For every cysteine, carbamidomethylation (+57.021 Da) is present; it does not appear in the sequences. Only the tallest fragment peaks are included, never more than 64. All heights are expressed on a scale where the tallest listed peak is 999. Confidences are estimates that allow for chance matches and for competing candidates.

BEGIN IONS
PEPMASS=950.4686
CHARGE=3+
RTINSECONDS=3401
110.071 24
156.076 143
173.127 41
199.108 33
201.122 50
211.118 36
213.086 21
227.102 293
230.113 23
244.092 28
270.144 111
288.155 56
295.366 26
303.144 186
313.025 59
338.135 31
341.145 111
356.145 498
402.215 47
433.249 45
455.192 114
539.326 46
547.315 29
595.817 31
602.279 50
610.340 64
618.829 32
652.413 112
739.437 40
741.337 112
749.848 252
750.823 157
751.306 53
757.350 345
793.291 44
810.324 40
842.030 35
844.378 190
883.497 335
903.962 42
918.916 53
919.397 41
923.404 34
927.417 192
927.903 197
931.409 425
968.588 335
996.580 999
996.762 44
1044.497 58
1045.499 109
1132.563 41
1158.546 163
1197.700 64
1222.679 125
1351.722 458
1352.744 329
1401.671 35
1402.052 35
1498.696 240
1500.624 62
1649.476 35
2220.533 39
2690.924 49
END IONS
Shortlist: {"ARPTILSSGLPEEPDQNLSSPEEVFH": "99%"}
Modified residues: none; Share of listed intensity explained: 77%; Precursor neutral mass: 2848.384 Da; Order taken from the database: A1-I5, S8-G9, P14-Q16, P21-E23
Ions assigned: imm(H) at 110.071; y1 at 156.076; int(LS-CO) at 173.127; int(PT) at 199.108; int(LS) at 201.122; b2-NH3 at 211.118; int(PD) at 213.086; int(PE) at 227.102; int(DQ) at 244.092; int(LSS-H2O) at 270.144; int(LSS) at 288.155; y2 at 303.144; int(PEE-H2O) at 338.135; int(PDQ) at 341.145; int(PEE) at 356.145; y3 at 402.215; b9-H2O++ at 433.249; b5 at 539.326; b11++ at 547.315; int(PEEVF) at 602.279; b6 at 652.413; b7 at 739.437; y13-NH3++ at 741.337; y13++ at 749.848; y6 at 757.350; y7 at 844.378; b9 at 883.497; y16-NH3++ at 918.916; y16++ at 927.417; y8 at 931.409; a10 at 968.588; b10 at 996.580; y9 at 1044.497; y10 at 1158.546; b12 at 1222.679; b13 at 1351.722; y13 at 1498.696

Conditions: The sample was taken from Homo sapiens. Fragmentation was done with HCD.